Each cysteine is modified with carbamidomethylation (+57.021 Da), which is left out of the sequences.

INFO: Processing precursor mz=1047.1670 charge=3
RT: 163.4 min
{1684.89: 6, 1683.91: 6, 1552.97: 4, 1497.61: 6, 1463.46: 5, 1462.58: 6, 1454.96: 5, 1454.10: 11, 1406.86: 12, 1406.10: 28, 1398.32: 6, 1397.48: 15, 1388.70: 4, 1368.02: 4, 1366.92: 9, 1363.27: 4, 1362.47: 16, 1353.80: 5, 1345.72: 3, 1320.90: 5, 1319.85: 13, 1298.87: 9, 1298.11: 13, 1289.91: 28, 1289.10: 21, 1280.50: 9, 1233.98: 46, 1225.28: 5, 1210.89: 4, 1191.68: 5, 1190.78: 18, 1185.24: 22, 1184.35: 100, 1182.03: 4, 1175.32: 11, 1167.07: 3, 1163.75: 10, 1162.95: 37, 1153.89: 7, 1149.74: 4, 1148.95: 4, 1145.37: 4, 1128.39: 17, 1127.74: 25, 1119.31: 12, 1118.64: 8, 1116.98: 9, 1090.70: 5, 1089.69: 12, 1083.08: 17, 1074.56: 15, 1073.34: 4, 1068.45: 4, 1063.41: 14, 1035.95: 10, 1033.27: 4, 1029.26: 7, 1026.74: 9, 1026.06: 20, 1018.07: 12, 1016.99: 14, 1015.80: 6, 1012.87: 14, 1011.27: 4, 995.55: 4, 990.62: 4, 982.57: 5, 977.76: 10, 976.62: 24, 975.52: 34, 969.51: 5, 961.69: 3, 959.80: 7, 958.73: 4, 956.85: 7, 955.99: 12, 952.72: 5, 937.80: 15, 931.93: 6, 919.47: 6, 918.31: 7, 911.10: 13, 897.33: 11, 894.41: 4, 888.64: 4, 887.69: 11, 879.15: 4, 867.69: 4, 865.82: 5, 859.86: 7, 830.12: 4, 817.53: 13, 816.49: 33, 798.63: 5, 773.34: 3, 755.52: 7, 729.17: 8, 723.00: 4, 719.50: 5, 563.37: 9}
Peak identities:
  563.37 y5+
  719.50 y7+ +GV
  816.49 y8+ +P
  1089.69 y10+ +LC
  1190.78 y11+ +T
  1319.85 y12+ +E
  830.12 y15++ +AMH
  887.69 y16++ +D
  955.99 y17++ +H
  1012.87 y18++ +L
  1063.41 y19++ +T
  1127.74 y20++ +E
  1184.35 y21++ +L
  1233.98 y22++ +V
  1298.11 y23++ +Q
  1362.47 y24++ +E
  1406.10 y25++ +S
  937.80 y25+++
  1462.58 y26++ +L
  773.34 b7+
  1015.80 b9+ +LE
  1366.92 b12+ +TLH
  1552.97 b14+ +DA
  1683.91 b15+ +M
  911.10 b16++ +H
  1026.06 b18++ +ET
  1162.95 b20++ +LC
  1397.48 b25++
  1454.10 b26++ +I
  798.63 y8-H2O+
  1175.32 y21-H2O++
  755.52 b7-H2O+
  1280.50 b23-H2O++
  975.52 b17++ or y26+++
  817.53 y8+ isotope
  1090.70 y10+ isotope
  1191.68 y11+ isotope
  1320.90 y12+ isotope
  1368.02 b12+ isotope
  1684.89 b15+ isotope
Candidate: SELSEQVLETLHDAMHETLCPGVTDISK
Confidence: 99%
Runners-up: n/a
Modified residues: only the fixed ones | Calculated mass: 3138.4849 Da | Error: -1.8 ppm | Matched intensity: 57% | Backbone bonds with an ion: 22 of 27 | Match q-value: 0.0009 | Observed mass: 3138.479 Da | Order not fixed by the main ion series: S1-E2, L19-C20, G22-V23, T24-D25, S27-K28

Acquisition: In terms of species, the sample is from Sus scrofa domesticus. Experimental condition: material: decellularized breast fatty tissue extracellular matrix. The digest was prepared with trypsin. Analysis was carried out on LTQ Orbitrap Elite. Expect fragment mass errors of up to 0.5 m/z.